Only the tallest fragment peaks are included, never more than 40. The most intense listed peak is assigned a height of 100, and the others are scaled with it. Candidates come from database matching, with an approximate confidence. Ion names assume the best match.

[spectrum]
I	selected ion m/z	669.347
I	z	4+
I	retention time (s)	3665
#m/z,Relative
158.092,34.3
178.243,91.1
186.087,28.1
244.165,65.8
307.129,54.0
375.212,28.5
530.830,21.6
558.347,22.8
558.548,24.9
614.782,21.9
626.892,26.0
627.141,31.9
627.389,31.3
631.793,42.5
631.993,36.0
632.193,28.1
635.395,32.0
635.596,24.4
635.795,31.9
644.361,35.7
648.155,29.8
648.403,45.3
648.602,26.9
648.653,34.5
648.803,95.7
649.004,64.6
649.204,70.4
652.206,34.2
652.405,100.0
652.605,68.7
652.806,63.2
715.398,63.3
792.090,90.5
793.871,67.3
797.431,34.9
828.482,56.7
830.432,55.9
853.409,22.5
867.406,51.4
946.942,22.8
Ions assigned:
* 244.17 = y2 +PK
* 644.36 = y6
* 715.40 = y7 +A
* 828.48 = y8 +L
* 186.09 = b2 +NA
* 158.09 = a2
Call: NADPAELEQIVLSPAFILAAESLPK, carrying a calcium ion in place of two protons (+37.947 Da) at an undetermined site (0.40)
Measured neutral mass: 2673.359 Da

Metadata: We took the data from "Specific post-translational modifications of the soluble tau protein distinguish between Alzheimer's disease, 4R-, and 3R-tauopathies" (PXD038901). Sample source (organism): Homo sapiens. Sarkosyl fractionation of cortex; soluble tau immunoprecipitated (HJ8.7), insoluble pellet urea-solubilised; trypsin digestion; nanoLC C18, Orbitrap Fusion Lumos, DDA HCD for PTMs and SureQuant PRM with AQUA peptides for isoforms. The sample: material: post mortem brain cortex. Protease used: trypsin. Tandem mass spectra were obtained on Orbitrap Fusion Lumos by means of HCD fragmentation.